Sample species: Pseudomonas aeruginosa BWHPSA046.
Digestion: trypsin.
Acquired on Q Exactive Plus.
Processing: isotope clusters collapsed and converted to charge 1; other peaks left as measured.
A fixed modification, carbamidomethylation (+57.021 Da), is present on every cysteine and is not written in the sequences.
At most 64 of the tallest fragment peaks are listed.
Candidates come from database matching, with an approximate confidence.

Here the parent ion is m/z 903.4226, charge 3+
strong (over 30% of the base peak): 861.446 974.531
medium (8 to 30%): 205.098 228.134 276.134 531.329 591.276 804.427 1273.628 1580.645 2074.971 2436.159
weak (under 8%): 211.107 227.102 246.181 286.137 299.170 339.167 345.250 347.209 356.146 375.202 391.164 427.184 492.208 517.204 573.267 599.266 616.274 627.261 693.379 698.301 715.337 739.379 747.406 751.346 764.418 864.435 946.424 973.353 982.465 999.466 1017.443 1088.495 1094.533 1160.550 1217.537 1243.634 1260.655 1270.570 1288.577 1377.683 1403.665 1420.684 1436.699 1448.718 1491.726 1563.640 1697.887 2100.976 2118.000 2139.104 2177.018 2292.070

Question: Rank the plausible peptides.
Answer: GFAVDTPEEAAEACDK(+43.01)IGGSEWVVK (0.90)

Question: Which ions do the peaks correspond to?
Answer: 246.181 y2 +VK | 345.250 y3 +V | 531.329 y4 +W | 747.406 y6 +SE | 804.427 y7 +G | 861.446 y8 +G | 974.531 y9 +I | 1260.655 y11 +DK(+43.01) | 1420.684 y12 +C | 1491.726 y13 +A | 2118.000 y19 | 205.098 b2 +GF | 276.134 b3 +A | 375.202 b4 +V | 591.276 b6 +DT | 946.424 b9 +PEE | 1017.443 b10 +A | 1088.495 b11 +A | 1217.537 b12 +E | 1288.577 b13 +A | 1563.640 b15 +CD | 1243.634 y11-NH3 | 1403.665 y12-NH3 | 2100.976 y19-NH3 | 573.267 b6-H2O | 1270.570 b13-H2O | 347.209 a4 | 227.102 internal PE | 228.134 internal IGG | 356.146 internal PEE | 427.184 internal PEEA | 627.261 internal PEEAAE

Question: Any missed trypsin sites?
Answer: No site was missed.

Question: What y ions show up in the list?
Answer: y2, y3, y4, y6, y7, y8, y9, y11, y12, y13 and y19.

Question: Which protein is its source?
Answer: Succinate--CoA ligase [ADP-forming] subunit beta (sucC, P53593), residues 22 to 46.